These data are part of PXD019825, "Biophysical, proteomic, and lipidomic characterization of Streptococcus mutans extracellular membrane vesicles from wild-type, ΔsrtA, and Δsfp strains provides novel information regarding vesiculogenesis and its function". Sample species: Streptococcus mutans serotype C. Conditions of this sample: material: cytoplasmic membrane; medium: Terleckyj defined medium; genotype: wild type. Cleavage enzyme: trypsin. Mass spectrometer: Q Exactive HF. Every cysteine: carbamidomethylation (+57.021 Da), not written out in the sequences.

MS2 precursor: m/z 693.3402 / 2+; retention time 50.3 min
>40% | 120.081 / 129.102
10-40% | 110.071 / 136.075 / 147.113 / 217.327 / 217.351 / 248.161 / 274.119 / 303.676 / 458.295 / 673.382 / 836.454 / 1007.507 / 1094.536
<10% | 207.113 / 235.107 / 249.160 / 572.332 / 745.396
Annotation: [(147.113, "y1 +K"), (248.161, "y2 +T"), (458.295, "y4 +PL"), (572.332, "y5 +N"), (673.382, "y6 +T"), (836.454, "y7 +Y"), (1007.507, "y9 +GN"), (1094.536, "y10 +S"), (129.102, "y1-H2O"), (274.119, "b3-H2O"), (207.113, "int(SF-CO)"), (235.107, "int(SF)"), (120.081, "imm(F)"), (136.075, "imm(Y)")]
Proposed sequence: GSFSGNYTNPLTK (99%)
PTMs: none
Elemental formula: C61H92N16O21
Matched intensity: 79%
Bonds covered: 8 of 12
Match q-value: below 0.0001
Observed mass: 1384.666 Da